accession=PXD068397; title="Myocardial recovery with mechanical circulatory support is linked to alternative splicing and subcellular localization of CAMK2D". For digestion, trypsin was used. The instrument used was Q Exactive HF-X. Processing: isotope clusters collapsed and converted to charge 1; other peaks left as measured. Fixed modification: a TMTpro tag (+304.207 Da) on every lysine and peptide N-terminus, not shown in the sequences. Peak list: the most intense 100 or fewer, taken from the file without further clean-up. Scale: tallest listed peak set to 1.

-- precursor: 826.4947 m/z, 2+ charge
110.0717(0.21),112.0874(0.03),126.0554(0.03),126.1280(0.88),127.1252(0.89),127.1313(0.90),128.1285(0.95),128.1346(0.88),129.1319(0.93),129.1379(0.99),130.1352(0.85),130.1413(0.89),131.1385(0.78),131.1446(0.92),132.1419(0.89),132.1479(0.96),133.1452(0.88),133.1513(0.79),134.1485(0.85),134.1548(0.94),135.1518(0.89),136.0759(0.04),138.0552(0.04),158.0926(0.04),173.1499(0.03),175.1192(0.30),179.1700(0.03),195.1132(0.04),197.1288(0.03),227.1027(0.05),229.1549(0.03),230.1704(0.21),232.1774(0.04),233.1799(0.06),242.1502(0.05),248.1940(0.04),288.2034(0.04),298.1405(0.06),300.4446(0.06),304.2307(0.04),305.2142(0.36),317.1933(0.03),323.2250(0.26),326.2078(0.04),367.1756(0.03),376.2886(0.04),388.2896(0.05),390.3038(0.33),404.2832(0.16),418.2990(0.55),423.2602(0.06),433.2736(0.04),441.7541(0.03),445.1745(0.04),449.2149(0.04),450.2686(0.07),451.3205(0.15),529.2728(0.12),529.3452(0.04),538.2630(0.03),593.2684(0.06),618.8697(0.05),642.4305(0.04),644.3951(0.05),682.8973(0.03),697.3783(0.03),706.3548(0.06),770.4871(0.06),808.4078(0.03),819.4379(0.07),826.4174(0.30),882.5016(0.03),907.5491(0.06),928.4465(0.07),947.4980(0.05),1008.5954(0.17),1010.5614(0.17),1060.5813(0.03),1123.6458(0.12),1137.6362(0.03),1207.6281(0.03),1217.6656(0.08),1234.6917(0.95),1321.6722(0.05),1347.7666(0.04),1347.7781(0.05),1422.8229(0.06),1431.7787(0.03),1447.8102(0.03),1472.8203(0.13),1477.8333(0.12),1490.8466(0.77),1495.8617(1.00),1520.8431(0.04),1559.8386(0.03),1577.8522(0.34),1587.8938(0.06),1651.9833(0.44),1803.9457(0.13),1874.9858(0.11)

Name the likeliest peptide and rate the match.
LPETHQLLQLR (high)

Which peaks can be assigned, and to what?
| m/z | ion |
|---|---|
| 129.1379 | reporter |
| 132.1479 | reporter |
| 1234.6917 | y10 |
| 128.1285 | reporter |
| 134.1548 | reporter |
| 129.1319 | reporter |
| 131.1446 | reporter |
| 127.1313 | reporter |
| 130.1413 | reporter |
| 132.1419 | reporter |
| 135.1518 | reporter |
| 127.1252 | reporter |
| 128.1346 | reporter |
| 133.1452 | reporter |
| 126.1280 | reporter |
| 130.1352 | reporter |
| 134.1485 | reporter |
| 133.1513 | reporter |
| 131.1385 | reporter |
| 418.2990 | b1 |
| 1651.9833 | p |
| 305.2142 | tag ion |
| 390.3038 | a1 |
| 175.1192 | y1 |
| 110.0717 | immonium H |
| 1008.5954 | y8 |
| 1010.5614 | b6 |
| 1123.6458 | b7 |
| 1217.6656 | y10-17 |
| 706.3548 | int(PETHQL) |
| 593.2684 | int(PETHQ) |
| 907.5491 | y7 |
| 770.4871 | y6 |
| 644.3951 | b3 |
| 618.8697 | b8^2 |
| 529.3452 | y4 |
| 642.4305 | y5 |
| 158.0926 | y1-17 |
| 288.2034 | y2 |
| 1347.7666 | b9-17 |
| 882.5016 | b5 |
| 112.0874 | immonium R-17 |
| 441.7541 | b5^2 |
| 367.1756 | int(THQ) |
| 682.8973 | b9^2 |
| 1137.6362 | y9 |

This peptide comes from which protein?
Heme A synthase COX15 (COX15, Q7KZN9), residues 251 to 261.

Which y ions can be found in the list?
y1, y2, y4, y5, y6, y7, y8, y9 and y10.

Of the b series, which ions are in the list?
b1, b3, b5, b6, b7, b8 and b9.

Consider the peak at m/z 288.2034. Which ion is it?
m/z 288.2034 represents y2, namely the last 2 residues (LR), charge 1+.